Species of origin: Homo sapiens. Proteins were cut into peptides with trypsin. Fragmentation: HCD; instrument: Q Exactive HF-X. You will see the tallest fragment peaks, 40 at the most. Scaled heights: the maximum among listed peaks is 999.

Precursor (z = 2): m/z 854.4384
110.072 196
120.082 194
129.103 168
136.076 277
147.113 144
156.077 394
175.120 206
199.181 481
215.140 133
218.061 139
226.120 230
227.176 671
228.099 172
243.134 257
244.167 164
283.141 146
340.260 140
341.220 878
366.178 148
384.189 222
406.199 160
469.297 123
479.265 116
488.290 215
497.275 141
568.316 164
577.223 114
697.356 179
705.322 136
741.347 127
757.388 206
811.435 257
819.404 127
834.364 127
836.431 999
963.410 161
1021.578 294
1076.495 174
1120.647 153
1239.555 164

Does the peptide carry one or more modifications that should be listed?
The answer is no.

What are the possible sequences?
LLLEYLEEKYEEH, 90%

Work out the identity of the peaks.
[(227.18, "b2"), (199.18, "a2"), (156.08, "y1"), (136.08, "Imm-Y"), (110.07, "Imm-H"), (1076.50, "y8"), (1239.56, "y9"), (963.41, "y7"), (406.20, "internal-LEY"), (340.26, "b3"), (705.32, "y5"), (834.36, "y6"), (741.35, "y11^2"), (577.22, "y4")]

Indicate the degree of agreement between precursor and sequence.
+12.8 ppm, based on a calculated m/z of 854.4274.

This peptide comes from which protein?
Glutathione S-transferase class-mu 26 kDa isozyme (P08515, Schistosoma japonicum), residues 19 to 31.

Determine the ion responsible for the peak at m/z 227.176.
What appears at m/z 227.176 is b2, namely the first 2 residues (LL), charge 1+.

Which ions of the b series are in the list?
b2 and b3.